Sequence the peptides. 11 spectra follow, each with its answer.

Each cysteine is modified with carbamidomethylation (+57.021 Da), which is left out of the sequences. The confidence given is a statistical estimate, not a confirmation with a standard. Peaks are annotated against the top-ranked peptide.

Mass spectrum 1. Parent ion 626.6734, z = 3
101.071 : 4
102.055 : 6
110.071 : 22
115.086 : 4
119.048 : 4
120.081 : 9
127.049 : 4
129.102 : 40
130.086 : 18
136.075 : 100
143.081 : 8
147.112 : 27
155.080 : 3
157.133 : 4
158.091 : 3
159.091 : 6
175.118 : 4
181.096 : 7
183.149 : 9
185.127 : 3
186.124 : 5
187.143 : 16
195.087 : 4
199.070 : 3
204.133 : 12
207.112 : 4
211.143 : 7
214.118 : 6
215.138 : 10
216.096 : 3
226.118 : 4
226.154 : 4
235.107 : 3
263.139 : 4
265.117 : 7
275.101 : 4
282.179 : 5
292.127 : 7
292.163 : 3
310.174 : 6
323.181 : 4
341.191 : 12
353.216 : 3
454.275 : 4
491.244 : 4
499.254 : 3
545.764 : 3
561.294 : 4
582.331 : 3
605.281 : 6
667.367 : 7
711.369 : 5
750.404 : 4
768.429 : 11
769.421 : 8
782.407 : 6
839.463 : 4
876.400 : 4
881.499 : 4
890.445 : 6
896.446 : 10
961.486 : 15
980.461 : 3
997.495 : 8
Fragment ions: 101.071 (imm(Q)), 102.055 (imm(E)), 110.071 (imm(H)), 129.102 (y1-H2O+), 130.086 (y1-NH3+), 147.112 (y1+), 186.124 (y2-H2O+), 204.133 (y2+), 214.118 (internal AAA), 226.154 (b2+), 282.179 (internal PLA), 323.181 (y3-H2O+), 341.191 (y3+), 353.216 (internal PLAA), 454.275 (y4+), 499.254 (y9++), 582.331 (y5+), 667.367 (b7+), 711.369 (y6+), 750.404 (b8-H2O+), 768.429 (b8+), 769.421 (b15++), 782.407 (y7+), 881.499 (b9+), 896.446 (y8+), 980.461 (y9-NH3+), 997.495 (y9+)
Proposed sequence: KPLAAADTLTNAEQLHGK (99%)
Chemical formula: C81H136N24O27 | Precursor error: -1.2 ppm

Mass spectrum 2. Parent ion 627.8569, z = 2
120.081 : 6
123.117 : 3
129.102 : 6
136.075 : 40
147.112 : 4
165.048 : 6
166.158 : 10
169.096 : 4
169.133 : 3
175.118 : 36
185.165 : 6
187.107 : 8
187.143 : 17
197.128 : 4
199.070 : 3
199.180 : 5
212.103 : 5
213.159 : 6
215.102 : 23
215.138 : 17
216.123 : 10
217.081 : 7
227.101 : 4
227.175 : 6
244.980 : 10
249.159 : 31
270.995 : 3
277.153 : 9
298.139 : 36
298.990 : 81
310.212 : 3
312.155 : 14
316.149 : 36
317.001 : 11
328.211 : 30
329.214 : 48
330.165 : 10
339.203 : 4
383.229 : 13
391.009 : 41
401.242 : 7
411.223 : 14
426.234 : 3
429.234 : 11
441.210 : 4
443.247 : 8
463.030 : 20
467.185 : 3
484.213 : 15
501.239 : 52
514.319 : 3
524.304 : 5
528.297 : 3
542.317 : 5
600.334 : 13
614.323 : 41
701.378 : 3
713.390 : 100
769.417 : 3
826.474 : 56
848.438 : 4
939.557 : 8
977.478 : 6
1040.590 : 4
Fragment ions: 175.118 (y1+), 185.165 (internal IV-CO), 187.107 (a2+), 187.143 (internal TL-CO), 197.128 (internal TL-H2O), 199.070 (internal DT-H2O), 199.180 (internal LI-CO), 212.103 (internal PN), 213.159 (internal IV), 215.102 (b2+), 215.138 (internal TL), 217.081 (internal DT), 227.175 (internal LI), 298.139 (b3-H2O+), 310.212 (internal VIP), 312.155 (internal DTL-H2O), 316.149 (b3+), 330.165 (internal DTL), 411.223 (b4-H2O+), 429.234 (b4+), 443.247 (internal DTLI), 484.213 (y4-NH3+), 501.239 (y4+), 514.319 (a5+), 524.304 (b5-H2O+), 542.317 (b5+), 614.323 (y5+), 713.390 (y6+), 826.474 (y7+), 939.557 (y8+)
Proposed sequence: VDTLIVIPNDR (99%)
Chemical formula: C55H95N15O18 | Precursor error: +1.0 ppm

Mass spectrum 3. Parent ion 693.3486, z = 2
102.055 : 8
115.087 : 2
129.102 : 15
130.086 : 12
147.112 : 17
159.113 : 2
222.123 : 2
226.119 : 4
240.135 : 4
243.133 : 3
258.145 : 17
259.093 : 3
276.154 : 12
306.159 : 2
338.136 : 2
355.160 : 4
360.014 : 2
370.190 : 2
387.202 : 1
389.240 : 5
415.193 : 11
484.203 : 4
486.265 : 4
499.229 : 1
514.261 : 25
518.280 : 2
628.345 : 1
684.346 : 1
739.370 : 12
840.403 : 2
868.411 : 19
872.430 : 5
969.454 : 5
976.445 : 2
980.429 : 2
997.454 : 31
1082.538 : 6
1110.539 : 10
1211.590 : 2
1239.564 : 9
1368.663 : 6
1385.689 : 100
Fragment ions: 102.055 (imm(E)), 129.102 (y1-H2O+), 130.086 (y1-NH3+), 147.112 (y1+), 226.119 (internal PQ), 243.133 (internal EI), 258.145 (y2-H2O+), 259.093 (internal EE), 276.154 (y2+), 306.159 (b5++), 355.160 (internal PQE), 370.190 (b6++), 387.202 (a3+), 389.240 (y3+), 415.193 (b3+), 484.203 (internal PQEE), 486.265 (a4+), 499.229 (b8++), 514.261 (b4+), 518.280 (y4+), 684.346 (precursor-H2O++), 739.370 (b6+), 868.411 (b7+), 872.430 (y7+), 969.454 (a8+), 980.429 (b8-NH3+), 997.454 (b8+), 1082.538 (y9-H2O+), 1110.539 (b9+), 1211.590 (y10-H2O+), 1239.564 (b10+), 1385.689 (precursor+)
Proposed sequence: REEVPQEEIEK (99%)
Chemical formula: C58H96N16O23 | Precursor error: -0.6 ppm

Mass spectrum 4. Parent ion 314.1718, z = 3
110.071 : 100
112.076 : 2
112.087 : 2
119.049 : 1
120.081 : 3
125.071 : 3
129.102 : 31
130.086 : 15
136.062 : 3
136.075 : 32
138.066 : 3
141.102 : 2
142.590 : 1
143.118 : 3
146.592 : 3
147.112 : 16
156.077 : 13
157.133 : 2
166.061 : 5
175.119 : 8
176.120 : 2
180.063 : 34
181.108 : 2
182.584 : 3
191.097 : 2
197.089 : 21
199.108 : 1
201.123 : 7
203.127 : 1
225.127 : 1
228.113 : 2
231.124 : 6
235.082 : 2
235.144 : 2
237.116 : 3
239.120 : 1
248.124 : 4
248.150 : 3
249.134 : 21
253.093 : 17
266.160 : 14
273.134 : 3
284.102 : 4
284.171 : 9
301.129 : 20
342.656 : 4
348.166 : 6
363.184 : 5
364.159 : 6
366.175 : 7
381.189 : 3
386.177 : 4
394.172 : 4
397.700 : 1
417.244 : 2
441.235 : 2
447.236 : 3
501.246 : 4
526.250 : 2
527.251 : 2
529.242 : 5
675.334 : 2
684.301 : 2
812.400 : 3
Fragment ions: 110.071 (imm(H)), 125.071 (b2-NH3++), 129.102 (y1-H2O+), 130.086 (y1-NH3+), 136.075 (imm(Y)), 142.590 (y2++), 147.112 (y1+), 182.584 (b3-NH3++), 191.097 (b3++), 248.150 (b2-H2O+), 249.134 (b2-NH3+), 253.093 (internal HD), 266.160 (b2+), 273.134 (internal YH-CO), 284.171 (y2+), 301.129 (internal YH), 364.159 (b3-NH3+), 366.175 (internal HDL), 381.189 (b3+), 397.700 (b6++), 447.236 (y3+), 529.242 (internal HDLY), 675.334 (y5+), 812.400 (y6+)
Proposed sequence: KHDLYHK (95%)
Chemical formula: C43H65N13O11 | Precursor error: +1.0 ppm

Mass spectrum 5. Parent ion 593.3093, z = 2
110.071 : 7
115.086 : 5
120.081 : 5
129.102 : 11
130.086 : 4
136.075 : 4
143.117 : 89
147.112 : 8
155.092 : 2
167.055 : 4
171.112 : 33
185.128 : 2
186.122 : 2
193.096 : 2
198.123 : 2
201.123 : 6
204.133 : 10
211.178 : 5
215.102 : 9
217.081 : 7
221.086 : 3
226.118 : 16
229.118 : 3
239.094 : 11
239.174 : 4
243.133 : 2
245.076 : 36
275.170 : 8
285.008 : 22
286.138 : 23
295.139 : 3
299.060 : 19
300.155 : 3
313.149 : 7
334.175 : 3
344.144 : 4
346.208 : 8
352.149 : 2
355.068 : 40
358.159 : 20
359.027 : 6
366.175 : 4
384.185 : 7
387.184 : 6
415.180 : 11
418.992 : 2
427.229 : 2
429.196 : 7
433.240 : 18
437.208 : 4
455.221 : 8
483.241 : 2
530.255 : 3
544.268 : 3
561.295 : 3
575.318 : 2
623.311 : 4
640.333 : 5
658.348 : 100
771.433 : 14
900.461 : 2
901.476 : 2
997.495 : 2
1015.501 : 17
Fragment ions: 129.102 (y1-H2O+), 130.086 (y1-NH3+), 143.117 (a2+), 147.112 (y1+), 171.112 (b2+), 186.122 (y2-H2O+), 198.123 (internal PQ-CO), 204.133 (y2+), 215.102 (internal VD), 217.081 (internal DE-CO), 226.118 (internal PQ), 243.133 (internal EL), 245.076 (internal DE), 275.170 (y3+), 286.138 (b3+), 295.139 (internal PQS-H2O), 313.149 (internal PQS), 344.144 (internal VDE), 346.208 (y4+), 358.159 (internal DEL), 384.185 (internal PQSA), 387.184 (a4+), 415.180 (b4+), 433.240 (y5+), 455.221 (internal PQSAA), 544.268 (y6-NH3+), 561.295 (y6+), 640.333 (y7-H2O+), 658.348 (y7+), 771.433 (y8+), 997.495 (y10-H2O+), 1015.501 (y10+)
Proposed sequence: AVDELPQSAAGK (99%)
Chemical formula: C50H84N14O19 | Precursor error: +0.3 ppm

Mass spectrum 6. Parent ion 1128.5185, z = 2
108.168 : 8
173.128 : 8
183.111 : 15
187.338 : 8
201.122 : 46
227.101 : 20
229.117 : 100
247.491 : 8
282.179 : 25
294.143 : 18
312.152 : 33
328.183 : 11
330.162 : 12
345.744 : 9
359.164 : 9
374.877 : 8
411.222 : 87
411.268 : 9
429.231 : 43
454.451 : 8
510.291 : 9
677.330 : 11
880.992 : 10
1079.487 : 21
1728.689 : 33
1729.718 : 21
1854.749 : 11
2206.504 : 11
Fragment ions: 201.122 (a2+), 227.101 (internal PE), 229.117 (b2+), 312.152 (internal EVT-H2O), 328.183 (b3+), 330.162 (internal EVT), 359.164 (y3-NH3+), 411.222 (b4-H2O+), 429.231 (b4+), 510.291 (b5-H2O+), 677.330 (y6+), 1079.487 (y10+)
Proposed sequence: VEVTVPEEYMGDVMGMLNSR (90%)
Chemical formula: C95H154N24O33S3 | Precursor error: -2.1 ppm

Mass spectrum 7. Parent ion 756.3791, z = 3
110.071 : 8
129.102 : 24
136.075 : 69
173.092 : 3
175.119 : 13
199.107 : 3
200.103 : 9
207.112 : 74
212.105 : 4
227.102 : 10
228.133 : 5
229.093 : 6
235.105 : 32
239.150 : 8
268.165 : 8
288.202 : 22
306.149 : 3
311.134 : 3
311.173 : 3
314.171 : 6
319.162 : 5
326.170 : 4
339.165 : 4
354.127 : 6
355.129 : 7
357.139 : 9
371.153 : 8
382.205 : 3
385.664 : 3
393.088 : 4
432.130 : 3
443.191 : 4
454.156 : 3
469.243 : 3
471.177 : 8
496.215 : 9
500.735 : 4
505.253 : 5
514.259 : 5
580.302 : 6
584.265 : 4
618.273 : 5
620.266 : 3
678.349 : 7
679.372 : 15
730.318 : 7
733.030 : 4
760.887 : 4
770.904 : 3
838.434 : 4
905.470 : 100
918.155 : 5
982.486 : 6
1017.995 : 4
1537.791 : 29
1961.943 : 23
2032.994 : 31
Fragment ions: 110.071 (imm(H)), 136.075 (imm(Y)), 175.119 (y1+), 199.107 (internal PE-CO), 200.103 (internal AQ), 207.112 (a2+), 227.102 (internal PE), 235.105 (b2+), 288.202 (y2+), 306.149 (b3+), 326.170 (internal PEV), 505.253 (internal PHAAQ), 580.302 (y4+), 618.273 (internal PEVYE), 679.372 (y5+), 730.318 (b7+), 760.887 (y13-NH3++), 905.470 (y7+), 1537.791 (y13+), 1961.943 (b18-H2O+), 2032.994 (y18+)
Proposed sequence: AYAGTEHPHAAQKPEVYELR (90%)
Chemical formula: C101H151N29O31 | Precursor error: +1.1 ppm

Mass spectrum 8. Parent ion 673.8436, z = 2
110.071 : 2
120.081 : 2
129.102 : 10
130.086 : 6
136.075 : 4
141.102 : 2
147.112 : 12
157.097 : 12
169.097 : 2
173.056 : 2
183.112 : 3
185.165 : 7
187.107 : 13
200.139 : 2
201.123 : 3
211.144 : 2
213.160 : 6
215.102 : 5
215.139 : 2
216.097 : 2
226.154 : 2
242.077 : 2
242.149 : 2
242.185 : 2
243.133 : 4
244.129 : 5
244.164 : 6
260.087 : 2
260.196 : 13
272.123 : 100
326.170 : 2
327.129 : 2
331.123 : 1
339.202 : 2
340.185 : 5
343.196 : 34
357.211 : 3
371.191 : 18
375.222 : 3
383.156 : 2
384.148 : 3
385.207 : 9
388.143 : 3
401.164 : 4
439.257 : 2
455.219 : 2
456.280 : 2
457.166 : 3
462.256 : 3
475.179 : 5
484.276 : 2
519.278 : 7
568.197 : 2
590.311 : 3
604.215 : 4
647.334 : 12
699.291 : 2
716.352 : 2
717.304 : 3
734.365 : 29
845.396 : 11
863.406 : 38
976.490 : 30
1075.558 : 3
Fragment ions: 129.102 (a2+), 130.086 (y1-NH3+), 147.112 (y1+), 157.097 (b2+), 173.056 (internal GD), 185.165 (internal VI-CO), 187.107 (internal DV-CO), 213.160 (internal VI), 215.102 (internal DV), 215.139 (internal IE-CO), 216.097 (internal SGA), 242.077 (internal GSD-H2O), 242.185 (y2-H2O+), 243.133 (internal IE), 244.129 (a3+), 260.087 (internal GSD), 260.196 (y2+), 272.123 (b3+), 331.123 (internal AGSD), 343.196 (a4+), 357.211 (y3-H2O+), 371.191 (b4+), 375.222 (y3+), 385.207 (internal GDVI), 456.280 (a5+), 462.256 (y4+), 484.276 (b5+), 519.278 (y5+), 590.311 (y6+), 647.334 (y7+), 716.352 (y8-H2O+), 734.365 (y8+), 845.396 (y9-H2O+), 863.406 (y9+), 976.490 (y10+), 1075.558 (y11+)
Proposed sequence: VGDVIESGAGSDIK (99%)
Chemical formula: C56H95N15O23 | Precursor error: +0.1 ppm

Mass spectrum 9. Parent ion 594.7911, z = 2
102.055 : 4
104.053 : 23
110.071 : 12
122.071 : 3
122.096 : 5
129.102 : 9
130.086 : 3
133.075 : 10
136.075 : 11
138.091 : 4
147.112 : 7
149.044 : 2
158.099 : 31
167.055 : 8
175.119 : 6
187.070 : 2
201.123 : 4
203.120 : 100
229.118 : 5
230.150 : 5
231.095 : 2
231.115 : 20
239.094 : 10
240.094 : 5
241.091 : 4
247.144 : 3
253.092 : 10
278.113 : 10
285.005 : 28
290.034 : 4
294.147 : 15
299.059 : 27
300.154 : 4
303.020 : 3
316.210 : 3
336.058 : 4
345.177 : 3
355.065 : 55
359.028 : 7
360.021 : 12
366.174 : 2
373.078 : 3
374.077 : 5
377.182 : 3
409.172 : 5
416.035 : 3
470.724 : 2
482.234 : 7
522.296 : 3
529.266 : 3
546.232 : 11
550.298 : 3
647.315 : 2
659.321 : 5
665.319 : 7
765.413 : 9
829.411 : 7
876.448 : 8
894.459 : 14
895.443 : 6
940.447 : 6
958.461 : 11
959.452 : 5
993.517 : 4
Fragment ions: 102.055 (imm(E)), 104.053 (imm(M)), 110.071 (imm(H)), 129.102 (y1-H2O+), 130.086 (y1-NH3+), 147.112 (y1+), 203.120 (a2+), 230.150 (y2-CH4SO+), 231.115 (b2+), 294.147 (y2+), 300.154 (internal EGL), 345.177 (y3-CH4SO+), 366.174 (internal LHD), 409.172 (y3+), 470.724 (y8-H2O++), 482.234 (y4-CH4SO+), 529.266 (y9++), 546.232 (y4+), 659.321 (y5+), 829.411 (y7+), 894.459 (y8-CH4SO+), 895.443 (b8+), 940.447 (y8-H2O+), 958.461 (y8+)
Proposed sequence: MVEGLLHDM[+15.9949]K (99%)
Chemical formula: C50H85N13O16S2 | Precursor error: -0.2 ppm

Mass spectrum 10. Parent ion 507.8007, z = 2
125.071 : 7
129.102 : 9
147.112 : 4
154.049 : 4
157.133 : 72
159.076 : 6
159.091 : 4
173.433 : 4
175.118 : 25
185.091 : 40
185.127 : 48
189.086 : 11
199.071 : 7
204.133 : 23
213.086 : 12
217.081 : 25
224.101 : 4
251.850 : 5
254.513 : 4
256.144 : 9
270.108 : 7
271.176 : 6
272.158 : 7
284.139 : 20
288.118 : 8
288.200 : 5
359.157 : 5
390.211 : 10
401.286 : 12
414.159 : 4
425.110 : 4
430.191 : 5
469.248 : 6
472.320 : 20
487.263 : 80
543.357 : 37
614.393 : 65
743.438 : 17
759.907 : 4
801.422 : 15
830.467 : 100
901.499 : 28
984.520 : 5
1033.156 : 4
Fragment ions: 157.133 (a2+), 159.076 (internal AS), 175.118 (y1+), 185.127 (b2+), 189.086 (internal SE-CO), 199.071 (internal SE-H2O), 217.081 (internal SE), 270.108 (internal ASE-H2O), 271.176 (y2-NH3+), 272.158 (b3+), 288.118 (internal ASE), 288.200 (y2+), 401.286 (y3+), 472.320 (y4+), 543.357 (y5+), 614.393 (y6+), 743.438 (y7+), 830.467 (y8+), 901.499 (y9+)
Proposed sequence: LASEAAALIR (99%)
Chemical formula: C44H79N13O14 | Precursor error: -0.1 ppm

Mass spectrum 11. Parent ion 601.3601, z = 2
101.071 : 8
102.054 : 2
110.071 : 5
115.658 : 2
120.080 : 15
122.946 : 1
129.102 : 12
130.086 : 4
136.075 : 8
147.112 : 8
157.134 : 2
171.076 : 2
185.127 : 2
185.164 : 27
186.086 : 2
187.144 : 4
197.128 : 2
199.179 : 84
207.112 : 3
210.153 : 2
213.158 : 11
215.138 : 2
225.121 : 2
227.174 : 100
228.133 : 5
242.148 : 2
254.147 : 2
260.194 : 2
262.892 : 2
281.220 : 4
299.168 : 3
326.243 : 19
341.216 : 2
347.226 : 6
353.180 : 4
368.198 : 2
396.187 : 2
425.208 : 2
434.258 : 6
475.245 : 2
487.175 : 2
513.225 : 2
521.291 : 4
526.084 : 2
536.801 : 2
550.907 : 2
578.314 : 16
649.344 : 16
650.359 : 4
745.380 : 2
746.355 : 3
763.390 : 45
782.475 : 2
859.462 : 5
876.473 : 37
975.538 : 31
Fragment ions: 129.102 (y1-H2O+), 130.086 (y1-NH3+), 147.112 (y1+), 185.164 (internal LV-CO), 186.086 (internal NA), 199.179 (a2+), 213.158 (internal LV), 227.174 (b2+), 228.133 (internal IN), 260.194 (y2+), 299.168 (internal INA), 326.243 (b3+), 347.226 (y3+), 434.258 (y4+), 521.291 (y5+), 578.314 (y6+), 649.344 (y7+), 745.380 (y8-H2O+), 746.355 (y8-NH3+), 763.390 (y8+), 876.473 (y9+), 975.538 (y10+)
Proposed sequence: ILVINAGSSSLK (99%)
Chemical formula: C53H96N14O17 | Precursor error: -1.8 ppm

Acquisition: The peptides result from digestion with trypsin. These spectra were measured on Q Exactive. Peaks come from MaxQuant's processed lists, in which most multiply charged fragments are given as 1+.